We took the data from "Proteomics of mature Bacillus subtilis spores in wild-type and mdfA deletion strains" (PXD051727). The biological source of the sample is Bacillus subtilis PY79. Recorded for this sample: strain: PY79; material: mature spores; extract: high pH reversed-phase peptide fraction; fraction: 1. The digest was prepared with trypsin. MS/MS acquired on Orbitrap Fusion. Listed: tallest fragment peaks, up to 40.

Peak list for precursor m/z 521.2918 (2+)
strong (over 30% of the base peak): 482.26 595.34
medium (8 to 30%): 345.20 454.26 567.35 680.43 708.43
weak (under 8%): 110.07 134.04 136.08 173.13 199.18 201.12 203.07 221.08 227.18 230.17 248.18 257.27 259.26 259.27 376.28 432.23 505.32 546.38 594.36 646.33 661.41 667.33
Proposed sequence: (+229.16)-DHIIISD, 80% or (+229.16)-DHILISD, 20%
These differ only by I and L, which have the same mass.
Measured neutral mass: 1040.569 Da
Interpreted peaks under the best match:
y1 134.04
y2 221.08
b1 345.20
b2 482.26
b3 595.34
b4 708.43
y2-H2O 203.07
a2 454.26
a3 567.35
a4 680.43
internal IS-CO 173.13
internal II-CO 199.18
internal IS 201.12
internal II 227.18
immonium H 110.07
cleaved tag 230.17